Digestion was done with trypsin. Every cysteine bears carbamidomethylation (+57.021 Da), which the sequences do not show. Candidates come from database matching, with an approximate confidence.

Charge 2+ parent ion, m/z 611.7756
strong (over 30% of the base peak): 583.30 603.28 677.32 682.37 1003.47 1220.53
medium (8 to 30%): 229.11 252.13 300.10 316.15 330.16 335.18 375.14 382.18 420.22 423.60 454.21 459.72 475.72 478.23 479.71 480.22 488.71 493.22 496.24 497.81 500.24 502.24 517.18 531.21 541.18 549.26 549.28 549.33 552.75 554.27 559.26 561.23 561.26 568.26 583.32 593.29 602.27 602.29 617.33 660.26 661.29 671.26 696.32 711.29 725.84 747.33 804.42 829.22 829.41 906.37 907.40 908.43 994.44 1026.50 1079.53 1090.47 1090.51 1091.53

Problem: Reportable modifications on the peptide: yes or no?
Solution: Nope.

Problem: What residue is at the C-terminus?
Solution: That is lysine (K).

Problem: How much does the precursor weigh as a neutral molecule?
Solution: By the relation M = (m/z − 1.00728) × 2, M is 1221.537 Da.

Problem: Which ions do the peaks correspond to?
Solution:
* 420.22 = y4
* 549.26 = y5 +E
* 677.32 = y6 +Q
* 907.40 = y8 +TE
* 454.21 = y8(2+)
* 994.44 = y9 +S
* 554.27 = y10(2+) +I
* 229.11 = b2 +DI
* 316.15 = b3 +S
* 330.16 = y6-H2O(2+)
* 488.71 = y9-H2O(2+)
* 1090.51 = y10-NH3

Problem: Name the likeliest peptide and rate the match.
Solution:
1) DISTEQEAAMK (95%)

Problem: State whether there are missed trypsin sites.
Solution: None were missed.

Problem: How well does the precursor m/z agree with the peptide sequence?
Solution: Calculated m/z: 611.7846; error: -14.8 ppm.

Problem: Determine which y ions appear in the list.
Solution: y4, y5, y6, y8, y9 and y10.